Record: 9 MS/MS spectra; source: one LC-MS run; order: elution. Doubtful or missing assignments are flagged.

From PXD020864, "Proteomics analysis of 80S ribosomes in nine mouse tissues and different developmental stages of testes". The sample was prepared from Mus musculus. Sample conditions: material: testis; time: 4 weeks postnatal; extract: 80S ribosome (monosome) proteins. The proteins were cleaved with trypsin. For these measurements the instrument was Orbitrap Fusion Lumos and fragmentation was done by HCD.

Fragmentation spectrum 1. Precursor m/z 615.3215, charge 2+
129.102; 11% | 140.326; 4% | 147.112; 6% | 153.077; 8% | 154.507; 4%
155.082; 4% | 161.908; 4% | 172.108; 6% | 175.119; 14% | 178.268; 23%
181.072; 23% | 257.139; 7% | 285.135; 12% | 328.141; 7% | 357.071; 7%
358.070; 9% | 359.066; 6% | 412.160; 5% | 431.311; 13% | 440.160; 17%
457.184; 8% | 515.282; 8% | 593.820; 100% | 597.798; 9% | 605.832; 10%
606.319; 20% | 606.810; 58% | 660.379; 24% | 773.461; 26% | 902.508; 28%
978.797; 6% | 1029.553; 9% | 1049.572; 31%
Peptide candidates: {"(carb)-HFELGGDKKR": "90%"}
Molecular formula: C53H84N18O16
Matched intensity: 50%
Assigned peaks:
y1 175.119
y3 431.311
y6 660.379
y7 773.461
y8 902.508
y9 1049.572
b1 181.072
b2 328.141
b3 457.184
a1 153.077
parent-18(2+) 606.319
parent-17(2+) 606.810

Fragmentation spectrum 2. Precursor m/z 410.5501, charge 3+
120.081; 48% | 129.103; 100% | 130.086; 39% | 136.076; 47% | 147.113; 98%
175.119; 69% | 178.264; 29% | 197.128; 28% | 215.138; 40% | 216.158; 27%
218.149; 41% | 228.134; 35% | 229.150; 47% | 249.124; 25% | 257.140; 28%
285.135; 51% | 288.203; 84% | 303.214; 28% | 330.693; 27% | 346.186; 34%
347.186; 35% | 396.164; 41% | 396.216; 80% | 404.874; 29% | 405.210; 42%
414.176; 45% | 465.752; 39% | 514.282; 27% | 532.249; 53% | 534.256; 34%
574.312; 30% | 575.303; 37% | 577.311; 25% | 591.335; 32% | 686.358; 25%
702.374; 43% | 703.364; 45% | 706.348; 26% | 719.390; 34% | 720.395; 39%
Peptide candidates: unknown

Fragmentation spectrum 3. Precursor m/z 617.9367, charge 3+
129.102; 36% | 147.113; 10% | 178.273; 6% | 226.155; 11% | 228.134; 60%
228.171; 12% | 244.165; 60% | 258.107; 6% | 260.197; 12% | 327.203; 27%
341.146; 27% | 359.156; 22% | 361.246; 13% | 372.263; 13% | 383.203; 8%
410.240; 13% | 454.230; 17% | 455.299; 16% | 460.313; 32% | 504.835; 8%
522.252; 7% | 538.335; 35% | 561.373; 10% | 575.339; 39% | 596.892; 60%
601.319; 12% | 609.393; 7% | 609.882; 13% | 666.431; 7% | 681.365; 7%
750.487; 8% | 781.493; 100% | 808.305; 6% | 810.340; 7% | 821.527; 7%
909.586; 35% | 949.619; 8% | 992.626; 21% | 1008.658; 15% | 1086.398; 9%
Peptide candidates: {"DEYREDYDAGRGGYGK at M+1": "60%", "none of these": "40%"}
Assigned peaks:
y1 147.113
y8(2+) 383.203
y10(2+) 522.252
b6 808.305
b8 1086.398
y1-18 129.102

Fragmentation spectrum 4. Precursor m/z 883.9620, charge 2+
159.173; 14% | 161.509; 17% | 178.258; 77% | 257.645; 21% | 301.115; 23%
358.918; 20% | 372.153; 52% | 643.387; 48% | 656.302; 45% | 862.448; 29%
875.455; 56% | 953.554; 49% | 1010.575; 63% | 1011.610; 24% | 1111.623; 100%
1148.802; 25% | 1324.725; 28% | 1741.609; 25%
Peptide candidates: {"(carb)-GAEAANVTGPGGVPVKGSR": "35%", "none of these": "65%"}
Assigned peaks:
y6 643.387
y10 953.554
y11 1010.575
y12 1111.623
y14 1324.725
b3 301.115
b4 372.153
b7 656.302
parent-17(2+) 875.455

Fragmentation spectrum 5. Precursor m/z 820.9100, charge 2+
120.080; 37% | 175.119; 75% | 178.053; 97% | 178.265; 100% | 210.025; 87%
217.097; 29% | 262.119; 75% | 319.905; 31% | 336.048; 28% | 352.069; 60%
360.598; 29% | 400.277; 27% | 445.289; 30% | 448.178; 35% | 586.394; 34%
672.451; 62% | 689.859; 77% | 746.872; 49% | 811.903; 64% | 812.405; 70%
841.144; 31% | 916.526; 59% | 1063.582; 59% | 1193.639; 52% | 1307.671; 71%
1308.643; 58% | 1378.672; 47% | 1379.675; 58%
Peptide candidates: {"FNADEFEDKVAAKR at M+1": "99%"}
Molecular formula: C72H110N20O24
Matched intensity: 57%
From protein: Large ribosomal subunit protein uL16-like (Rpl10l, P86048)
Assigned peaks:
y1 175.119
y4 445.289
y6 672.451
y8 916.526
y9 1063.582
y11 1307.671
y12 1378.672
y12(2+) 689.859
y13(2+) 746.872
b2 262.119
b4 448.178
parent-17(2+) 811.903
immonium F 120.080
parent-17(2+) iso1 812.405
y12 iso1 1379.675

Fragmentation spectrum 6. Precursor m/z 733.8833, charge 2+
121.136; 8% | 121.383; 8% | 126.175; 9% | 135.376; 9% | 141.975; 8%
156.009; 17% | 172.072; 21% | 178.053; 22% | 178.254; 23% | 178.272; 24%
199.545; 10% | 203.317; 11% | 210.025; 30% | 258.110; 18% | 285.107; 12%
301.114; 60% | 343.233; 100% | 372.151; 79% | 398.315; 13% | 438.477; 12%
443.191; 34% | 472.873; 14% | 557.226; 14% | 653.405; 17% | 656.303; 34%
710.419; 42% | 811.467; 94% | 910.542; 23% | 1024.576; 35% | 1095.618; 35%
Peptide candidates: {"(carb)-GAEAANVTGPGGVPVK": "90%"}
Molecular formula: C62H103N19O22
Matched intensity: 70%
From protein: Y box protein 2 (Ybx2, B2RUF0)
Assigned peaks:
y3 343.233
y7 653.405
y8 710.419
y9 811.467
y10 910.542
y11 1024.576
y12 1095.618
b2 172.072
b3 301.114
b4 372.151
b5 443.191
b6 557.226
b7 656.303

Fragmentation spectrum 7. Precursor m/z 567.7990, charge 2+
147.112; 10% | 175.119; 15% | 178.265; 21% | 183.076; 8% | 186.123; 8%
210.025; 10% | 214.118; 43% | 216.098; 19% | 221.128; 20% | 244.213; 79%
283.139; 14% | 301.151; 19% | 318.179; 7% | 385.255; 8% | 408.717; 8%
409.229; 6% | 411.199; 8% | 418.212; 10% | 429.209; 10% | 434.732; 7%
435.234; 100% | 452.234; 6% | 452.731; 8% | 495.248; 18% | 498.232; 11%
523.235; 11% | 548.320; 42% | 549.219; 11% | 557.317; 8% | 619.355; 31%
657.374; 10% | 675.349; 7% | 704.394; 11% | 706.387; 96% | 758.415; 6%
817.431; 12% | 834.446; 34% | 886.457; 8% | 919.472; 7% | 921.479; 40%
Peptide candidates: {"(carb)-GLSQSALPYR": "85%", "none of these": "15%"}
Molecular formula: C49H79N15O16
Matched intensity: 64%
From protein: Small ribosomal subunit protein uS15 (Rps13, P62301)
Assigned peaks:
y1 175.119
y3 435.234
y4 548.320
y5 619.355
y6 706.387
y7 834.446
y8 921.479
b2 214.118
b3 301.151
b4 429.209
y3-17 418.212
y8-18(2+) 452.234
y8-17(2+) 452.731
b3-18 283.139
b4-18 411.199
b5-18 498.232
a2 186.123
int. SQ 216.098

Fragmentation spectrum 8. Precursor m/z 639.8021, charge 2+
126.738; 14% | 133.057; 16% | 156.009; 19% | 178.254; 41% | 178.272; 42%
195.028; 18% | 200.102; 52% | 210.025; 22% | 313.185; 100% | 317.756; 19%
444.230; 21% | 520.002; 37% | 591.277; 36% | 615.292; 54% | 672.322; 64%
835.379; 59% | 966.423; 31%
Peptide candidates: {"(carb)-GVLMYGPPGC(cam)GK": "40%", "none of these": "60%"}
Assigned peaks:
y6 615.292
y7 672.322
y8 835.379
y9 966.423
b2 200.102
b3 313.185
b4 444.230

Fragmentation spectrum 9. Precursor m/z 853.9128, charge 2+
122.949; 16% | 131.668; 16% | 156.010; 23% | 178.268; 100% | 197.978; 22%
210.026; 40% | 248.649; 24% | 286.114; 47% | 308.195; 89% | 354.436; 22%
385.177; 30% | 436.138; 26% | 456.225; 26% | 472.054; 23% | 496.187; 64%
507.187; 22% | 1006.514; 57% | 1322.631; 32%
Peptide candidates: {"(carb)-NQVAMNPTNTIFDAK": "40%", "none of these": "60%"}
Assigned peaks:
y9 1006.514
y12 1322.631
b2 286.114
b3 385.177
b4 456.225